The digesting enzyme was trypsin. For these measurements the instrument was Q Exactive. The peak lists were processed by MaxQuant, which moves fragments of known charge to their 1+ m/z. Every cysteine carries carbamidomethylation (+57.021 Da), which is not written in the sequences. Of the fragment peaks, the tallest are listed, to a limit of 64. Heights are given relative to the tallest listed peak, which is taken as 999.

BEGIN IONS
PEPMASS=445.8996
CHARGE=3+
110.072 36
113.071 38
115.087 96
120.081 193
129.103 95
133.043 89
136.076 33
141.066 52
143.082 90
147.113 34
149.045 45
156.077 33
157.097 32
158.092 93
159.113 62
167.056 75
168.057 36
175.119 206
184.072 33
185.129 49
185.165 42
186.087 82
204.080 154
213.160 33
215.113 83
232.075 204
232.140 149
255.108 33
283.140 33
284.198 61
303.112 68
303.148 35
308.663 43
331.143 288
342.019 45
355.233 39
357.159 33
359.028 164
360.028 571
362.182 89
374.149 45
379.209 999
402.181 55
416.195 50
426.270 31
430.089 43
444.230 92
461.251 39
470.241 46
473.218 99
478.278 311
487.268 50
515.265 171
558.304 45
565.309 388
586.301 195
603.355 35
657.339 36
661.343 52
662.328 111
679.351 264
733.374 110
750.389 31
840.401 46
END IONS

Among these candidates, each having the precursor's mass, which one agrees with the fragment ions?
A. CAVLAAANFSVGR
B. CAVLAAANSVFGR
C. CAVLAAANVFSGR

B.

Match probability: 99%
Fragment annotation:
* 175.12 = y1
* 232.14 = y2
* 379.21 = y3
* 478.28 = y4
* 565.31 = y5
* 679.35 = y6
* 750.39 = y7
* 232.08 = b2
* 331.14 = b3
* 444.23 = b4
* 515.27 = b5
* 586.30 = b6
* 657.34 = b7
* 158.09 = y1-NH3
* 215.11 = y2-NH3
* 362.18 = y3-NH3
* 461.25 = y4-NH3
* 661.34 = y6-H2O
* 662.33 = y6-NH3
* 840.40 = b9-H2O
* 133.04 = a1
* 204.08 = a2
* 303.15 = a3
* 487.27 = a5
* 558.30 = a6
* 115.09 = internal AA-CO
* 143.08 = internal AA
* 185.13 = internal LA
* 185.17 = internal VL-CO
* 186.09 = internal AN
* 213.16 = internal VL
* 284.20 = internal AVL
* 355.23 = internal AVLA
* 120.08 = imm(F)